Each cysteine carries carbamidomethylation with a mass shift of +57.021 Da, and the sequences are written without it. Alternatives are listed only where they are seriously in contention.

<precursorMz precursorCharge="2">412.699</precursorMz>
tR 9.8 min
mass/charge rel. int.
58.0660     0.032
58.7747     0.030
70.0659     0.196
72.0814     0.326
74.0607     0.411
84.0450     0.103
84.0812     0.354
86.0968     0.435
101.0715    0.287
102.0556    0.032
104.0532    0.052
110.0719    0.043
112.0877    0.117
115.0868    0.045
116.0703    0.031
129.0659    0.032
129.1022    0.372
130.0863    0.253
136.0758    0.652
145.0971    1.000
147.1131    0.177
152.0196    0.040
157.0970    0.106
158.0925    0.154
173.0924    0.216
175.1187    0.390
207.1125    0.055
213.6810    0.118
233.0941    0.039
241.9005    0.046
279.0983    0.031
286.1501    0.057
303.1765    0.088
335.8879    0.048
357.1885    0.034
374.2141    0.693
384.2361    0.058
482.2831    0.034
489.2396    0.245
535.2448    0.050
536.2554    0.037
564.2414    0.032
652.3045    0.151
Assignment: TAYDAGAR, probability 99%
Modifications: none; Chemical formula: C34H53N11O13; Theoretical neutral mass: 823.3824 Da; Explained intensity: 59%; Measured neutral mass: 823.383 Da; Order not fixed by the main ion series: T1-A2, G6-A7
Annotated peaks: y1 +R = 175.1187 | y3 +GA = 303.1765 | y4 +A = 374.2141 | y5 +D = 489.2396 | y6 +Y = 652.3045 | b2 +TA = 173.0924 | y1-17 = 158.0925 | y3-17 = 286.1501 | y4-17 = 357.1885 | a1 = 74.0607 | a2 = 145.0971 | int(AG-28) = 101.0715 | int(AG) = 129.0659 | int(YD) = 279.0983 | immonium R-17 = 112.0877 | immonium Y = 136.0758

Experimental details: The material is from Hyphomicrobium sp. MC8b. Experimental condition: strain: MC8b; material: cells; medium: mineral minimal medium; time: exponential phase; genome: PRJEB40967. Digestion protease: trypsin. Run on Q Exactive HF.